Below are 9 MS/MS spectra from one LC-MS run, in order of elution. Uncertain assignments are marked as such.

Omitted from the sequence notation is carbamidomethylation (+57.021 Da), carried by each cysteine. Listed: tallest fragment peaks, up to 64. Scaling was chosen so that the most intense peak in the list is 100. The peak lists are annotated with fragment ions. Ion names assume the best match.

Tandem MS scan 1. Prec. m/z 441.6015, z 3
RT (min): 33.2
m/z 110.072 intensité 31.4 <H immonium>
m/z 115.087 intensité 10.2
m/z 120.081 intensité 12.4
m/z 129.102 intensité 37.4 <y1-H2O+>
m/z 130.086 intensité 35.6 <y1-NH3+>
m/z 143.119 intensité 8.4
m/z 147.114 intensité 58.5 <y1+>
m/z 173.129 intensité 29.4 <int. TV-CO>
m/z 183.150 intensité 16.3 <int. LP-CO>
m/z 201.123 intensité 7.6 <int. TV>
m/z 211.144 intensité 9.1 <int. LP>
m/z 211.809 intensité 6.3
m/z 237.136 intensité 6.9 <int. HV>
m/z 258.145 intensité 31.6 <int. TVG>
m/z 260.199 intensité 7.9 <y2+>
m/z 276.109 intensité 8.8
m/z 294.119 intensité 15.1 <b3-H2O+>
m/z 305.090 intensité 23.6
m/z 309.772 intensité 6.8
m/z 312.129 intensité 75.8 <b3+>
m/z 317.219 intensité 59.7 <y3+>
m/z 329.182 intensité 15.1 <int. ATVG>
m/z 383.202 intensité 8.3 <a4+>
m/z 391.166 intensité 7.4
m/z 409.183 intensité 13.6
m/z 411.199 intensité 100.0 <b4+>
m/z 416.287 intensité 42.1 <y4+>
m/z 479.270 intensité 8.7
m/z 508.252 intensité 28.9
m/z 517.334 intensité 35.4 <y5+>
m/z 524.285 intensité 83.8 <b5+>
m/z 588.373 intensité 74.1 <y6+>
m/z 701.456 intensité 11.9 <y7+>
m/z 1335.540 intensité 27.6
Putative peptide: SSHVLPLATVGIK via the M+1 peak, 99%
PTMs: none
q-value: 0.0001
From protein: MoaB/Mog domain-containing protein (SMACR_05676, A0A8S8ZGB4)

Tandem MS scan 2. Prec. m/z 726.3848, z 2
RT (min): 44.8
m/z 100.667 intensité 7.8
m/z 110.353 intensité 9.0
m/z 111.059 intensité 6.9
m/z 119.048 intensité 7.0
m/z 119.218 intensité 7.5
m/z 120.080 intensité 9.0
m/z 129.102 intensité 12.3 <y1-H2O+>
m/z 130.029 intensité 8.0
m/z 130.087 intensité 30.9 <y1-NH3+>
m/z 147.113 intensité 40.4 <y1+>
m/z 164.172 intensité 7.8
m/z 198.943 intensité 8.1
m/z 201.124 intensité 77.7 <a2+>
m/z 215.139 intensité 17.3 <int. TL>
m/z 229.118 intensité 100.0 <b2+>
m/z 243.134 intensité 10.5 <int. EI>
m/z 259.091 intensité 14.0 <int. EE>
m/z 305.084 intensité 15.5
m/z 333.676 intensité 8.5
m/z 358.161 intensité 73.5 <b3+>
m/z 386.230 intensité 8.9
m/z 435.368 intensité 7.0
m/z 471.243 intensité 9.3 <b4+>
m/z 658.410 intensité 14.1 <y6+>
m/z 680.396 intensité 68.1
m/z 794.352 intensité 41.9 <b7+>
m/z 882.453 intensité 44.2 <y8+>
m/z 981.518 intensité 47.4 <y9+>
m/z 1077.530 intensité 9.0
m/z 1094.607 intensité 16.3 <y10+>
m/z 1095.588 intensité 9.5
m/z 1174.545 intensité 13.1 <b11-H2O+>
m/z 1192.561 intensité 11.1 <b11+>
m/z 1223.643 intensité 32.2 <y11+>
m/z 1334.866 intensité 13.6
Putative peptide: VEEIVSDPTLSLK with a sodium ion in place of a proton (+21.982 Da) (unlocalised), 90%
From protein: non-chaperonin molecular chaperone ATPase (SMACR_04972, A0A8S8ZGD3)

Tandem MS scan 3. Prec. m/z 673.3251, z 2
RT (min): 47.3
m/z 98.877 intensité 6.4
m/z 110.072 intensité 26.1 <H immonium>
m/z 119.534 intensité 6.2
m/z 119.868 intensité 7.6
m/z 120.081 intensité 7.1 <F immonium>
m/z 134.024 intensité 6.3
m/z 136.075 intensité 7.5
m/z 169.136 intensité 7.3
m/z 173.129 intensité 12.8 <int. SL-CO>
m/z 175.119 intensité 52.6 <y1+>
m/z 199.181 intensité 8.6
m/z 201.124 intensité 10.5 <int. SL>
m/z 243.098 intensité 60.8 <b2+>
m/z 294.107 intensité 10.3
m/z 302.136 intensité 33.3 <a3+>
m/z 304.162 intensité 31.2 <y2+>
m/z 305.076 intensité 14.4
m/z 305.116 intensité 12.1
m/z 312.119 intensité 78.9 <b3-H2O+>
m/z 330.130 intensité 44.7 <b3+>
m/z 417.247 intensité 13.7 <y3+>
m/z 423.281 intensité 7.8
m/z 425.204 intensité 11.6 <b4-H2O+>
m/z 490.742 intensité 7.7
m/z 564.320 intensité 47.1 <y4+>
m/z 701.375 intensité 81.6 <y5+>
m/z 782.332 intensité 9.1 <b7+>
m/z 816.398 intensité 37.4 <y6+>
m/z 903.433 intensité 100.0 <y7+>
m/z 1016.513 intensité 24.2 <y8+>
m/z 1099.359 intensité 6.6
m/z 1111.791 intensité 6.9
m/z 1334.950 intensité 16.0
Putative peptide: [+27.9949]-VDSLSDHFIER, 90%
PTMs: formylation on the N-terminus
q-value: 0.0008
From protein: Peptidase M20 dimerisation domain-containing protein (SMACR_06937, A0A8S8ZS56)

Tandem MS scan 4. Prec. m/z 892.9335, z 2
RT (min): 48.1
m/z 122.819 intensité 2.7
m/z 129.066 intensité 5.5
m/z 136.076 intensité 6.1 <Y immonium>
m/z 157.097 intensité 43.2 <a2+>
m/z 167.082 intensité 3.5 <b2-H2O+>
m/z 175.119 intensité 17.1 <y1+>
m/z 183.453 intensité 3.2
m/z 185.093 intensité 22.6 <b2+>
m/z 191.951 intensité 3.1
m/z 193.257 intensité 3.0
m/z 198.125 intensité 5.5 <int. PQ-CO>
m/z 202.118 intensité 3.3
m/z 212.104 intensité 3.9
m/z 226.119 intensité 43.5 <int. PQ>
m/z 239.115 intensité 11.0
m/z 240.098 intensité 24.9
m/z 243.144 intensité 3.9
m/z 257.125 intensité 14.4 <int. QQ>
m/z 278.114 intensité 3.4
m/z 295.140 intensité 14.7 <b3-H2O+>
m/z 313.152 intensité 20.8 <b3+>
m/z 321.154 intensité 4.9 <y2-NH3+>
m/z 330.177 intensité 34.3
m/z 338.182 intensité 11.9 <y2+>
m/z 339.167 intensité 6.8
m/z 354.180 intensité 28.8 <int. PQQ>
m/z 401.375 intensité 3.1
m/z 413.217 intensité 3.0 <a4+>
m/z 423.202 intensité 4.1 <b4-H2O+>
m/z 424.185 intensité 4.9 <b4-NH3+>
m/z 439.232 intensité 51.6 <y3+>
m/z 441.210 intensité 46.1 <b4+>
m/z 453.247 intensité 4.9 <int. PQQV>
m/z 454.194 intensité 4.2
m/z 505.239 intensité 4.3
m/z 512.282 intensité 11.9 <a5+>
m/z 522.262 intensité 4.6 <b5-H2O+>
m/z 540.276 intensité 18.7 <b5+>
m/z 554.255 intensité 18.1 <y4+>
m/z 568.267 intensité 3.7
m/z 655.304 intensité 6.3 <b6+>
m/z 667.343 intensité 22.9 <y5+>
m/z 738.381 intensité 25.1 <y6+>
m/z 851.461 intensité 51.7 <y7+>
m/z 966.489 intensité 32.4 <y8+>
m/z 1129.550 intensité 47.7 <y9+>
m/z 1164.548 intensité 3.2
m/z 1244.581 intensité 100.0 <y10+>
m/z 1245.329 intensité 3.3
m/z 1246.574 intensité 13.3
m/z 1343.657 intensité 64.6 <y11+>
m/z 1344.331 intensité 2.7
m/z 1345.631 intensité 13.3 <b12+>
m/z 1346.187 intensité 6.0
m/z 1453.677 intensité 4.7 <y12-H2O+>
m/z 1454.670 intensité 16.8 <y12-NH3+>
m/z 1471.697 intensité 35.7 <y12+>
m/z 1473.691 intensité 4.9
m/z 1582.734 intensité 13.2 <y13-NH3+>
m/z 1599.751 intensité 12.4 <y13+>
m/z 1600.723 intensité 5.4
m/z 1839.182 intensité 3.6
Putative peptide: SPQQVDYDLALDTYR via the M+1 peak, 99%
PTMs: none
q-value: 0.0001
From protein: Uncharacterized protein (SMACR_05203, A0A8S8ZNV6)

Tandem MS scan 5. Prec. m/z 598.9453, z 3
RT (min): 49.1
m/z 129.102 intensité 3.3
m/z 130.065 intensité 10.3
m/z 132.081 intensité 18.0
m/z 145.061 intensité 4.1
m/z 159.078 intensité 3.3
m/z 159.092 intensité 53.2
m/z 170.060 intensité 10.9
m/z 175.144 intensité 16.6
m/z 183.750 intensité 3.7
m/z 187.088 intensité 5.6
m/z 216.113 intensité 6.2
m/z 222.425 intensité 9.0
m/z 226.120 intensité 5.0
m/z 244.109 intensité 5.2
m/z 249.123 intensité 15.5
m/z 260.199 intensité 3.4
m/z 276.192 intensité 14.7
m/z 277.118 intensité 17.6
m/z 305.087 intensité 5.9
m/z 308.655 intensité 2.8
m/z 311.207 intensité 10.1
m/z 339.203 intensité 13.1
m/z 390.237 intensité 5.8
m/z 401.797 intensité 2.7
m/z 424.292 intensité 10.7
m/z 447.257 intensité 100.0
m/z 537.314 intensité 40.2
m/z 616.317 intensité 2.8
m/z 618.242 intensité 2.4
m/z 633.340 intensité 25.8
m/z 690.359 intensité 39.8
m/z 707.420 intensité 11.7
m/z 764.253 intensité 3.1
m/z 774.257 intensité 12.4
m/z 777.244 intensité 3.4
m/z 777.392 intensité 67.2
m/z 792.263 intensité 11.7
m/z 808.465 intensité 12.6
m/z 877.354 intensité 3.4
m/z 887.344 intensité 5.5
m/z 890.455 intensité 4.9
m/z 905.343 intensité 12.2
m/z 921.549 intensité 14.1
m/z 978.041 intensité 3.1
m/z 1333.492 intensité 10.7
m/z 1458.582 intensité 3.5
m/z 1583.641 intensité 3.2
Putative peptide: unknown

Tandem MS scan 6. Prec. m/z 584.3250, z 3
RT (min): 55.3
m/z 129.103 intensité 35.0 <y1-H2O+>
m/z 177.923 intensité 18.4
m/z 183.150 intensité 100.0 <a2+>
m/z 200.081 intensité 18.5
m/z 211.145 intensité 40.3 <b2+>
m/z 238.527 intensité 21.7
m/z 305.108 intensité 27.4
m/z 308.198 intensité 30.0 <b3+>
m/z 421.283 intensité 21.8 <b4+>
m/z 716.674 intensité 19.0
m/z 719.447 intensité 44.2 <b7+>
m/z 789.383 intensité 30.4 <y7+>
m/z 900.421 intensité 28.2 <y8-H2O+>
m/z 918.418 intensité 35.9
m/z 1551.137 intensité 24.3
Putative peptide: LPPILNALETQNNGQK via the M+1 peak, 90%
PTMs: none
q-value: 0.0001
From protein: ATP synthase subunit beta (SMACR_04164, A0A8S8ZKG8)

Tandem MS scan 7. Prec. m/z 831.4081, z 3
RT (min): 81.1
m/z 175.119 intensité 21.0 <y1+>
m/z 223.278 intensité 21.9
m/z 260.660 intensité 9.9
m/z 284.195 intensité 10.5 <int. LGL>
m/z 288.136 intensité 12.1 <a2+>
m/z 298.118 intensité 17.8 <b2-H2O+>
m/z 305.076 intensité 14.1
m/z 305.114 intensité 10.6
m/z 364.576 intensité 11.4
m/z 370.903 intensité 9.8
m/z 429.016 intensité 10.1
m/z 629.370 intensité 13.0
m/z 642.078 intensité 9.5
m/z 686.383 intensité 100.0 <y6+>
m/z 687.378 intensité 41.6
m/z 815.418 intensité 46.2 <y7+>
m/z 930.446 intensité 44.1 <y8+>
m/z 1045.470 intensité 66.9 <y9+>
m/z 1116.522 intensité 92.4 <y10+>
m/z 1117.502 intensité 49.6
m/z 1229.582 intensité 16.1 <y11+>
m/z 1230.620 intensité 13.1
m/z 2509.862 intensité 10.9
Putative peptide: EWSTEPTFLGLLADDEPATLER via the M+2 peak, 90%
PTMs: none
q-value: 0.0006
From protein: MoaB/Mog domain-containing protein (SMACR_05676, A0A8S8ZGB4)

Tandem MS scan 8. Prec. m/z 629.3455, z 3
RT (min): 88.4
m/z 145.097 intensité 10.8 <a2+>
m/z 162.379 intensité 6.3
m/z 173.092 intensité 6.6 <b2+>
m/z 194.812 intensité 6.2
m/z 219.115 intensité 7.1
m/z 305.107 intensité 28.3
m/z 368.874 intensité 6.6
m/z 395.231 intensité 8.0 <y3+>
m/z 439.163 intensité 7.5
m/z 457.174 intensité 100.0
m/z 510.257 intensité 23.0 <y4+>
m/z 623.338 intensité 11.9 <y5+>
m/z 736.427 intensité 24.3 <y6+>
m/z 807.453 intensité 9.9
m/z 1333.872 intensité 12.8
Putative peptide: TAFAEIIANFALLDFTK via the M+1 peak, 90%
PTMs: none
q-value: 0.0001
From protein: Glutamine synthetase (SMACR_07837, A0A8S8ZSJ5)

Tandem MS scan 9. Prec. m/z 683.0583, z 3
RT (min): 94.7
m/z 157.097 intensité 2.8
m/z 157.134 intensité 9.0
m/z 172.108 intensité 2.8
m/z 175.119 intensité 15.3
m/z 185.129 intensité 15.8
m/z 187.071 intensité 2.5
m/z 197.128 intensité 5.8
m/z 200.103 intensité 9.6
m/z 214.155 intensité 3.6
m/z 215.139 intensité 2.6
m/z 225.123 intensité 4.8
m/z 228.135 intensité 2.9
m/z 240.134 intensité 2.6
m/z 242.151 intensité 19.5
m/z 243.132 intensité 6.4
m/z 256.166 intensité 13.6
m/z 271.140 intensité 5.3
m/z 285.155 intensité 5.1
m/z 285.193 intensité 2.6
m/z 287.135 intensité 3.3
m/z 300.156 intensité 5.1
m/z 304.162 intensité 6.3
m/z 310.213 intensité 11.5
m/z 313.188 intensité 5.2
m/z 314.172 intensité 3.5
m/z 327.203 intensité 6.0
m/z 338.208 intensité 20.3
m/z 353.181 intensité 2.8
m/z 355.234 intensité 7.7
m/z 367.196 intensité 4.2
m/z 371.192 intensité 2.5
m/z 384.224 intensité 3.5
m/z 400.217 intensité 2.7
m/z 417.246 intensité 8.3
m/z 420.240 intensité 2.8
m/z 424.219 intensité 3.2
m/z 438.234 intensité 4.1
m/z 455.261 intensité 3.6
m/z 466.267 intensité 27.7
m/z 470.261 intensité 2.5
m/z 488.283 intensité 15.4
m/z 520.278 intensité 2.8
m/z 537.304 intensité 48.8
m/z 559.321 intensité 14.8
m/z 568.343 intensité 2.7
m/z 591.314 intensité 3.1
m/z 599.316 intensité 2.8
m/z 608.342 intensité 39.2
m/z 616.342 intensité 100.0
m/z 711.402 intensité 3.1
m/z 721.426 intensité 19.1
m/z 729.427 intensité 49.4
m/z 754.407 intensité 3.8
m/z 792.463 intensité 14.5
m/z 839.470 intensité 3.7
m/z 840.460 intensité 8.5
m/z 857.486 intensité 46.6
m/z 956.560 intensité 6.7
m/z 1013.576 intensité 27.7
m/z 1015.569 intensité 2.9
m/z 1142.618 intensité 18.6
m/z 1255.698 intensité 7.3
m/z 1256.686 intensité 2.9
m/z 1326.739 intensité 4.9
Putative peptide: no peptide assigned

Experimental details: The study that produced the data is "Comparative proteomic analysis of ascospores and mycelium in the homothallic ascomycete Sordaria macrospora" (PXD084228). Taxonomy: Sordaria macrospora. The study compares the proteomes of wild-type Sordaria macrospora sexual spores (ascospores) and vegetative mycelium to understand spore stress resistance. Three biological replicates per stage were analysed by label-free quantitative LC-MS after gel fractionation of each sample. Sample conditions: genotype: wild type; medium: SWG medium. Proteins were cut into peptides with trypsin. The instrument in this experiment was Q Exactive HF; ions were fragmented by HCD.